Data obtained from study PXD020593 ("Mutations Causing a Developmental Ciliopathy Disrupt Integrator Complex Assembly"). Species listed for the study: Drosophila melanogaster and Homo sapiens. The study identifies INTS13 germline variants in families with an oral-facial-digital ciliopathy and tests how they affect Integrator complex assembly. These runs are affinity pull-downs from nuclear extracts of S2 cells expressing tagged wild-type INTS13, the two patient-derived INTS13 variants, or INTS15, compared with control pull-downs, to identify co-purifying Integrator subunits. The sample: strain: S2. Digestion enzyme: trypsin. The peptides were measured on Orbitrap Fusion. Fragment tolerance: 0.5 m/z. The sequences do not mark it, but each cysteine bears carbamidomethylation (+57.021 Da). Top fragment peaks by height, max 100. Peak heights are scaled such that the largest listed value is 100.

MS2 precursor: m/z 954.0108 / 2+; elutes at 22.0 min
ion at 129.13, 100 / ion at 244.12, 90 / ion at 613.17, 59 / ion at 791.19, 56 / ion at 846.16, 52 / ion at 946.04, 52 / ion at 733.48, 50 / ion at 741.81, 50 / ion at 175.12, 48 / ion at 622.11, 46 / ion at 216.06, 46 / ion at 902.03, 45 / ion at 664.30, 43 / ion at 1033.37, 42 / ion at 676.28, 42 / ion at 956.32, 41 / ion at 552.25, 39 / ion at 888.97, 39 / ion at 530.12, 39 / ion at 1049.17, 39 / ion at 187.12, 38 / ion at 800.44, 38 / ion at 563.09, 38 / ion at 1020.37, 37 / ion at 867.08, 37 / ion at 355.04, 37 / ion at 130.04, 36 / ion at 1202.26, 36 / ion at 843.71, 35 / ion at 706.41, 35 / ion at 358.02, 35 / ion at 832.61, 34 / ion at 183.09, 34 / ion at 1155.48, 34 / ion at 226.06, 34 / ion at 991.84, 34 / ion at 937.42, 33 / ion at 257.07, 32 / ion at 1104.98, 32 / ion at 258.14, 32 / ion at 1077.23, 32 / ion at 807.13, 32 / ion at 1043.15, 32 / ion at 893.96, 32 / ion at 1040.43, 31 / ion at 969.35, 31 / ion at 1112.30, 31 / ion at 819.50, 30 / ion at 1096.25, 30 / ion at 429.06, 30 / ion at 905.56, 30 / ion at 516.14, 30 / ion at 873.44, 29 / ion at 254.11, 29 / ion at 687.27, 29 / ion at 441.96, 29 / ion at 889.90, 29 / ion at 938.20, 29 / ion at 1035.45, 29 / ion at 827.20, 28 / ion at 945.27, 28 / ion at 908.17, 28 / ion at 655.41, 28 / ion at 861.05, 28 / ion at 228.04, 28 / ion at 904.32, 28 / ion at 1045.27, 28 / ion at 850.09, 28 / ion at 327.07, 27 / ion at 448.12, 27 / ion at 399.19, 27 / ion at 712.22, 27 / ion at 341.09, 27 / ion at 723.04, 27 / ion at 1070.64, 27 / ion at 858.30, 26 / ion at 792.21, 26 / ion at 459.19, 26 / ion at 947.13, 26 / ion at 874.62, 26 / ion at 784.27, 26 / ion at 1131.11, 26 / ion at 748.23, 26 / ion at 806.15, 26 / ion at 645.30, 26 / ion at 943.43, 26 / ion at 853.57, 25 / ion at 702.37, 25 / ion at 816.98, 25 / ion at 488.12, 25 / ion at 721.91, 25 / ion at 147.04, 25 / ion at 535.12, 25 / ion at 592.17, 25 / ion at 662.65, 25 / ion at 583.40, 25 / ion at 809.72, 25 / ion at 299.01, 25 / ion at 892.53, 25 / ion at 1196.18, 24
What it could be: {"GTLIGHNGWVTQIATNPK": "fairly high, 90%"}
Calculated monoisotopic mass: 1906.0061 Da | Precursor error: +0.5 ppm | Backbone bonds with an ion: 5 of 17 | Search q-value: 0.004 | Species: Drosophila melanogaster
Labelled peaks: 129.13 [y1-H2O]; 244.12 [y2 or a3]; 733.48 [y13²⁺ or b8-NH3]; 530.12 [y5]; 358.02 [y3]; 226.06 [y2-H2O]; 254.11 [b3-H2O]; 1035.45 [b10]; 945.27 [prec-H2O²⁺]; 341.09 [y3-NH3]; 459.19 [y4]; 147.04 [y1]